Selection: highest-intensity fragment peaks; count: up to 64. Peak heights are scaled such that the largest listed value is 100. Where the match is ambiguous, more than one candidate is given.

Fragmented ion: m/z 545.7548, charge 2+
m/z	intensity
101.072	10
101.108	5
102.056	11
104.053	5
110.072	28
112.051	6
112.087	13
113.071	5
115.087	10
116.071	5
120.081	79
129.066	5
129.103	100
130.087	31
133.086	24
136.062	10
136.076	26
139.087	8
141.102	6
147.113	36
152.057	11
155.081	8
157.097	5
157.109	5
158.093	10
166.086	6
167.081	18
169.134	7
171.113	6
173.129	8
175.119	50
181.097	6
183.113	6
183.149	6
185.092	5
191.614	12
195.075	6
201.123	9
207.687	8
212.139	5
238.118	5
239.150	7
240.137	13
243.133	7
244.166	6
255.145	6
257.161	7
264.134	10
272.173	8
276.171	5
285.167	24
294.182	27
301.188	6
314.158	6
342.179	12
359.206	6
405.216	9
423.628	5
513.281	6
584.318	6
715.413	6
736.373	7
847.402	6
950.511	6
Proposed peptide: KQS[Phospho]MIEFK (90%)
PTMs: phosphorylation on S3 | Formula: C45H76N11O16PS | Intensity explained: 43% | Bond coverage: 3 of 7 | Protein: Rho-type GTPase (cdc42, U9W2S4) | Protein positions: 135-142 | Organism: Neurospora crassa
Peak annotations:
101.072  immonium Q
101.108  a1
102.056  immonium E
104.053  immonium M
120.081  immonium F
129.103  y1-H2O
130.087  y1-NH3
147.113  y1
239.150  b2-H2O
240.137  b2-NH3
257.161  b2
276.171  y2-H2O
294.182  y2
405.216  y3-H2O
736.373  y6-H3PO4

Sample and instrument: Sample: Neurospora crassa. Sample conditions: strain: FGSC 2489; genotype: wild type; medium: Vogel's salts, pre-grown on 2% sucrose; treatment: D-galacturonic acid + L-rhamnose; dose: 1 mM each; time: 2 minute; extract: IMAC phosphopeptide enrichment. The digestion used trypsin. These spectra were measured on Q Exactive.